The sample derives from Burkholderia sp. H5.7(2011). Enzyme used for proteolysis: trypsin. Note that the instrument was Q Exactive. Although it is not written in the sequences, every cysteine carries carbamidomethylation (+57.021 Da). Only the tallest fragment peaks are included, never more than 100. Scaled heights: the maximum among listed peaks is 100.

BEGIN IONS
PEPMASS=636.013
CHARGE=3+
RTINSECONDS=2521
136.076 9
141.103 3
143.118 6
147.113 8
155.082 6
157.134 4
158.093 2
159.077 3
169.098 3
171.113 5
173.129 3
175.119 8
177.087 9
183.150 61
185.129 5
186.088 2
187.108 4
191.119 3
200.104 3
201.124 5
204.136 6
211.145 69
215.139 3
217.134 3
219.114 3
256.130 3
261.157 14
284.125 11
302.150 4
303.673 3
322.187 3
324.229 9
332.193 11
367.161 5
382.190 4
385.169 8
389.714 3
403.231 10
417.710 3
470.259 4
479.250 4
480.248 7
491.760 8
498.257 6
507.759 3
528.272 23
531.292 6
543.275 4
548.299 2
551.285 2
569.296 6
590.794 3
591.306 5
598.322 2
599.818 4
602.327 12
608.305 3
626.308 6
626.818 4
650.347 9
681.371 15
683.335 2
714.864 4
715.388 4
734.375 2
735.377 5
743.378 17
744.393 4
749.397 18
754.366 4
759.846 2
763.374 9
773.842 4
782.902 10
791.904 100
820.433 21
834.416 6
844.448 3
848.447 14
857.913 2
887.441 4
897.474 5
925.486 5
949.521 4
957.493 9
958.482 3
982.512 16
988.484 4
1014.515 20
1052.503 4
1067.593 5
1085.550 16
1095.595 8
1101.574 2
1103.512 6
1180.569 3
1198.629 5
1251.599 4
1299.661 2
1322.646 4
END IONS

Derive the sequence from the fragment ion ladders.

Precursor: m/z 636.013; charge: 3+; neutral mass: 1905.017 Da.

In the y series, reading runs from the C-terminus and begins at water plus a proton (19.018):
y1 147.113: +128.095 = K
y2 204.136: +57.023 = G
y3 261.157: +57.021 = G
y4 332.193: +71.036 = A
y5 403.231: +71.038 = A
y6 531.292: +128.061 = Q
y7 602.327: +71.035 = A
y8 749.397: +147.070 = F
y9 820.433: +71.036 = A
y10 957.493: +137.060 = H
y11 1014.515: +57.022 = G
y12 1085.550: +71.035 = A
y13 1198.629: +113.079 = L/I
Step from the final y ion to the whole peptide (MH+): 707.40 = a gap (residues unknown)

b series from the N-terminal end, starting value H+ (1.007):
b2 211.145: +210.138 = possibly L/I + P (order not shown)
b3 324.229: +113.084 = L/I

Across the two ladders, b 324.229 to the complement of y 1198.629: 384.17 = a gap (residues unknown)

From these steps alone: {210.138}L{384.17}LAGHAFAQAAGGK. Read L as L or I.

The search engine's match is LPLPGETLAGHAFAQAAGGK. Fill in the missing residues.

- LP: calculated 210.137, observed 210.138
- PGET: calculated 384.164, observed 384.17
Calculated mass 1905.011 Da; observed 1905.017 Da.

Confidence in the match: high
Assigned peaks:
- 791.904: y17++
- 211.145: b2+
- 183.150: a2+
- 528.272: y17+++
- 820.433: y9+
- 1014.515: y11+
- 749.397: y8+
- 743.378: y16++
- 1085.550: y12+
- 848.447: y18++
- 261.157: y3+
- 602.327: y7+
- 284.125: PGE internal
- 332.193: y4+
- 403.231: y5+
- 782.902: y17-H2O++
- 324.229: b3+
- 650.347: y14++
- 957.493: y10+
- 147.113: y1+
- 569.296: PGETLA internal
- 498.257: PGETL internal
- 155.082: PG internal
- 204.136: y2+
- 531.292: y6+
- 591.306: y13-NH3++
- 1198.629: y13+
- 185.129: LA internal
- 157.134: LA-CO internal
- 479.250: y10++
- 714.864: y15++
- 187.108: y2-NH3+
- 599.818: y13++
- 543.275: y12++
- 507.759: y11++
- 215.139: TL internal
- 200.104: AQ internal
- 219.114: AF internal
- 191.119: AF-CO internal
- 186.088: AGG internal
- 734.375: y16-H2O++
- 598.322: y19+++